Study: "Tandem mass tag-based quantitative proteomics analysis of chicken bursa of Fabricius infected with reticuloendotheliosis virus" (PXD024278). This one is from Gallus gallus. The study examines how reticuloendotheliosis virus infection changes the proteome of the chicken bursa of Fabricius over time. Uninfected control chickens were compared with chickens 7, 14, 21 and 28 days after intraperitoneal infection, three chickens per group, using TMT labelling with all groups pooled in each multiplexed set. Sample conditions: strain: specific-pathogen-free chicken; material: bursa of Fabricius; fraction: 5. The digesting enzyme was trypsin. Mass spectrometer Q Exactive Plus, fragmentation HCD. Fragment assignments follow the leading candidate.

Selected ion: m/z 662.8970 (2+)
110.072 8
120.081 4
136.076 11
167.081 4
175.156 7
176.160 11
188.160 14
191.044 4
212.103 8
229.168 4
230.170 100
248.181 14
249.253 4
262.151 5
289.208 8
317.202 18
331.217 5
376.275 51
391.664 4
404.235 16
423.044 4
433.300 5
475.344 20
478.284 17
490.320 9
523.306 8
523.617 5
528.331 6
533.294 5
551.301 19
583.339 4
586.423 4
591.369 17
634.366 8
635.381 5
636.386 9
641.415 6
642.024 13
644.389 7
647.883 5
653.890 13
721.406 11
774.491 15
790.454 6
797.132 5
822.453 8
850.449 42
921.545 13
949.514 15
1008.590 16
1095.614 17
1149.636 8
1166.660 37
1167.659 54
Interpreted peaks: [(376.275, "y1 +K(tmt)"), (475.344, "y2 +V"), (774.491, "y5 +LGE"), (1008.590, "y7 +SF"), (317.202, "b1 +(tmt)-S"), (404.235, "b2 +S"), (551.301, "b3 +F"), (721.406, "b5 +LG"), (850.449, "b6 +E"), (949.514, "b7 +V"), (533.294, "b3-H2O"), (289.208, "a1"), (523.306, "a3"), (822.453, "a6"), (653.890, "precursor-H2O++"), (120.081, "imm(F)"), (230.170, "tag ion")]
Call: (tmt)-SSFLGEVK(tmt)
Confidence in the match: secure, 99%
Other contenders: nothing close
Modifications: a TMT 6/10/11-plex tag on the N-terminus and a TMT 6/10/11-plex tag on K8 | Calculated mass: 1323.7804 Da | Error: -0.7 ppm | Cleavages seen: 6 of 7 | Protein match: Vacuolar protein sorting 13 homolog A (VPS13A, A0A8V0YYF0) | Protein positions: 1775-1782 | Organism: Gallus gallus | Neutral mass: 1323.779 Da | Order taken from the database: L4-G5